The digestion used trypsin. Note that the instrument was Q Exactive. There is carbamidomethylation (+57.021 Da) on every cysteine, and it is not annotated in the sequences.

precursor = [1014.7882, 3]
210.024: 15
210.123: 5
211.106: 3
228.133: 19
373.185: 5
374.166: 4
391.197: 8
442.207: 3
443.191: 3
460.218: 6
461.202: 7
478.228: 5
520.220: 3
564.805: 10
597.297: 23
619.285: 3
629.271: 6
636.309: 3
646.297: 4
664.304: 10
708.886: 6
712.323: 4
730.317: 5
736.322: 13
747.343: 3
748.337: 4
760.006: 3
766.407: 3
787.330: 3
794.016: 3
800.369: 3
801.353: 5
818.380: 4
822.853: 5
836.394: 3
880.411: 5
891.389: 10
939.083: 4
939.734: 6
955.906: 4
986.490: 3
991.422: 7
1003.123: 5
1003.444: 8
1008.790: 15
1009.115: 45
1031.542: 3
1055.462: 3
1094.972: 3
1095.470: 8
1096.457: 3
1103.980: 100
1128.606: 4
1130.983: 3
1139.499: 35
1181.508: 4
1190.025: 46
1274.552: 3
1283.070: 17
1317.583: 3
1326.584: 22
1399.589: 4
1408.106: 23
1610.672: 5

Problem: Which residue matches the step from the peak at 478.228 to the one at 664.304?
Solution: It works out to 186.076, which fits tryptophan (W) (residue mass 186.079).

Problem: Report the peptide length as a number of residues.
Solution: Length: 26 residues.

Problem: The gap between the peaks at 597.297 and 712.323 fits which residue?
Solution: Observed 115.026, residue mass 115.027, matched to aspartate (D).

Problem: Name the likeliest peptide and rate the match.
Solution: QVYSWTAPQAEHAMDCVRAEDAYTSR
Posterior probability: 99%
Other candidates: nothing close

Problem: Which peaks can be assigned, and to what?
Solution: [(597.297, "y5"), (712.323, "y6 +D"), (787.330, "y13++"), (822.853, "y14++ +A"), (891.389, "y15++ +H"), (955.906, "y16++ +E"), (991.422, "y17++ +A"), (1055.462, "y18++ +Q"), (1103.980, "y19++ +P"), (1139.499, "y20++ +A"), (1190.025, "y21++ +T"), (1283.070, "y22++ +W"), (1326.584, "y23++ +S"), (1408.106, "y24++ +Y"), (228.133, "b2 +QV"), (391.197, "b3 +Y"), (478.228, "b4 +S"), (664.304, "b5 +W"), (836.394, "b7 +TA"), (1094.972, "y19-H2O++"), (1095.470, "y19-NH3++"), (1130.983, "y20-NH3++"), (1181.508, "y21-NH3++"), (1274.552, "y22-NH3++"), (1317.583, "y23-H2O++"), (1399.589, "y24-NH3++"), (210.123, "b2-H2O"), (211.106, "b2-NH3"), (373.185, "b3-H2O"), (374.166, "b3-NH3"), (460.218, "b4-H2O"), (461.202, "b4-NH3"), (646.297, "b5-H2O"), (747.343, "b6-H2O"), (748.337, "b6-NH3"), (818.380, "b7-H2O"), (636.309, "a5"), (1008.790, "p-H2O+++"), (1009.115, "p-NH3+++")]

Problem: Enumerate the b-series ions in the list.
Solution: b2, b3, b4, b5 and b7.

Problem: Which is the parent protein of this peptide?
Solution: Clustered mitochondria protein homolog (CLUH, O75153, Homo sapiens), residues 318 to 343; it is shared, with other genes numbering 1.

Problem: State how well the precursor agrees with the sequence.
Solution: The theoretical value, m/z 1014.7871, yields a relative error of +1.0 ppm.

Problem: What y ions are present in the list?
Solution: y5, y6, y13, y14, y15, y16, y17, y18, y19, y20, y21, y22, y23 and y24.